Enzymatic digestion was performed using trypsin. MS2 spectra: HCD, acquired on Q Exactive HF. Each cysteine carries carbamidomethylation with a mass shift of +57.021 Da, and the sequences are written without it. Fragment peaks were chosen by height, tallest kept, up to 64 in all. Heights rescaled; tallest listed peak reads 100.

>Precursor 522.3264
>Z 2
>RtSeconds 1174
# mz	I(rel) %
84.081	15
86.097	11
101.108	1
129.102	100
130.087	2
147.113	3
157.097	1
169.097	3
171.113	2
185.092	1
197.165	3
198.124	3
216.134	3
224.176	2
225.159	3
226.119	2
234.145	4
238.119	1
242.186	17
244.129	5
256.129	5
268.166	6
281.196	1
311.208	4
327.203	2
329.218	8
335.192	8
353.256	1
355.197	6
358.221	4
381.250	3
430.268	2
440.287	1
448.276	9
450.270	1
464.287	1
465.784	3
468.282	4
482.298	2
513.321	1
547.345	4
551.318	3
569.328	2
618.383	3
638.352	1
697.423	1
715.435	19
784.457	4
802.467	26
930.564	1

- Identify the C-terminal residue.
  Lysine, i.e. K.

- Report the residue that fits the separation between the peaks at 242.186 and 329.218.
  Measured gap 87.032 versus residue mass 87.032: a match to serine (S).

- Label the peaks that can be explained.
  y1-18 129.10
y8 802.47
y7 715.44
b2 242.19
imm. K-17 84.08
imm. L/I 86.10
y4 448.28
b3 329.22
y3 335.19
int(SPAV) 355.20
int(PAV) 268.17
int(SPA) 256.13
y7^2 358.22
y8-18 784.46
y2 234.15
y5 547.35
b3-18 311.21
y1 147.11
y9^2 465.78
y2-18 216.13
b2-17 225.16
y6 618.38
int(PA) 169.10
int(PAVL) 381.25
int(AV) 171.11
int(PAVLTS) 569.33
y1-17 130.09
int(PAVLT) 482.30
b2-18 224.18
y4-18 430.27
p-18^2 513.32
y7-18 697.42
int(SP-28) 157.10
y9 930.56
int(SPA-18) 238.12
int(SP) 185.09
imm. K 101.11

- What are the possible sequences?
  LKSPAVLTSK (99%)

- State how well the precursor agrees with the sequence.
  theoretical_mz=522.3266; error=-0.4 ppm.

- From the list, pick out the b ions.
  b2 and b3.

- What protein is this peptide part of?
  Plasminogen (PLG, A0A452QNT0, Ursus americanus), residues 673 to 682 (not unique: other genes encoding it, 1).